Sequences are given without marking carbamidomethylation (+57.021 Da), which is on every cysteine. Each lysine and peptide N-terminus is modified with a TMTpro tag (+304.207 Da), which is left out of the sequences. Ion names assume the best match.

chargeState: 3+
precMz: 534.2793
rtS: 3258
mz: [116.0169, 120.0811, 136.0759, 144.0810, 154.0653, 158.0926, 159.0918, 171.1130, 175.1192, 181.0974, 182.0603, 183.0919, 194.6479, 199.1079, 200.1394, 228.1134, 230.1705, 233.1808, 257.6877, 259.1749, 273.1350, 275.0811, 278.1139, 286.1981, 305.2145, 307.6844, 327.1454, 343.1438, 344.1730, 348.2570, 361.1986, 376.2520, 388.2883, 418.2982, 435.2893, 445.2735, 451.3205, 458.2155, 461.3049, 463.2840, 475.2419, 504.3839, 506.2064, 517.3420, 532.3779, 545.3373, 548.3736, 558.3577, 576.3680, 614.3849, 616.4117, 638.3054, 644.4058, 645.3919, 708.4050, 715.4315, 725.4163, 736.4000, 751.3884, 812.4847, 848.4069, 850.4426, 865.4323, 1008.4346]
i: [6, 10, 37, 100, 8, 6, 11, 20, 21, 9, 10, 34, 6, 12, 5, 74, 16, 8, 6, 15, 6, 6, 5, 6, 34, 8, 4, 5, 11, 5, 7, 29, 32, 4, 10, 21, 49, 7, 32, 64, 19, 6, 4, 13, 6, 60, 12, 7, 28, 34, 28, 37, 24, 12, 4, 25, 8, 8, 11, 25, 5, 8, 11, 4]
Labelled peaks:
136.0759  Y immonium
158.0926  y_1-NH3
159.0918  W immonium
175.1192  y_1
305.2145  intact tag
344.1730  y_2-NH3
348.2570  a_1
361.1986  y_2
376.2520  b_1
435.2893  a_2
445.2735  b_2-H2O
458.2155  y_3-NH3
463.2840  b_2
475.2419  y_3
548.3736  a_3
558.3577  b_3-H2O
576.3680  b_3
638.3054  y_4
708.4050  a_4
736.4000  b_4
751.3884  y_5
848.4069  y_6-NH3
850.4426  b_5
865.4323  y_6
1008.4346  y_7-NH3
Candidate: ASLCNLYNWR
Reliability: very strong
Modifications: only the fixed ones | Molecular formula: C65[13C]7H110N18[15N]2O19S | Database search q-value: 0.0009 | Protein: RNA helicase aquarius (AQR, O60306)

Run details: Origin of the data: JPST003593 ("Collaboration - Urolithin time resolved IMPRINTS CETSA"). organism=Homo sapiens. Recorded for this sample: strain: HEK293; material: cells; fraction: 18. Digestion protease: trypsin. The fragmentation method was HCD, and the measurements were made on Q Exactive.